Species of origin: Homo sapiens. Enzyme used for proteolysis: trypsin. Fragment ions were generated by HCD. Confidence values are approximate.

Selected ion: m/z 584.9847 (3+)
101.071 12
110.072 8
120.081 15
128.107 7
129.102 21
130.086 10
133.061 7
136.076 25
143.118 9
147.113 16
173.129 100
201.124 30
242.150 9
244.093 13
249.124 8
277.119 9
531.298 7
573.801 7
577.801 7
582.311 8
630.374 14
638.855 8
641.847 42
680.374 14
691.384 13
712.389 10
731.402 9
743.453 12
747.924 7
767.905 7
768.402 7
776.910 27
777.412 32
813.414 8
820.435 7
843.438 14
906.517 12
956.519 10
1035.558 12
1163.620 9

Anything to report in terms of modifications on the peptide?
No modifications to list.

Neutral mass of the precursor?
Result 1751.932 Da; calc: (m/z − 1.00728) × 3.

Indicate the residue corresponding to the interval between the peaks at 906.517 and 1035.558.
Spacing 129.041 -> glutamate (E), residue mass 129.043.

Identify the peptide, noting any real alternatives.
1) TVEFLQEYIVNRNK	90%

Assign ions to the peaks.
147.113 = y1, 531.298 = y4, 630.374 = y5, 743.453 = y6, 906.517 = y7, 1035.558 = y8, 1163.620 = y9, 582.311 = y9^2+, 638.855 = y10^2+, 712.389 = y11^2+, 776.910 = y12^2+, 201.124 = b2, 129.102 = y1-18, 130.086 = y1-17, 573.801 = y9-17^2+, 767.905 = y12-18^2+, 768.402 = y12-17^2+, 173.129 = a2, 242.150 = internal-LQ, 249.124 = internal-EF-28, 277.119 = internal-EF, 101.071 = immonium Q, 120.081 = immonium F, 136.076 = immonium Y, 777.412 = y12^2+ isotope

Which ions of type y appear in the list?
y1, y4, y5, y6, y7, y8, y9, y10, y11 and y12.

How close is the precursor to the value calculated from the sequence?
+6.6 ppm, based on a calculated m/z of 584.9808.

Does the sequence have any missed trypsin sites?
Number missed: 1, directly after R12.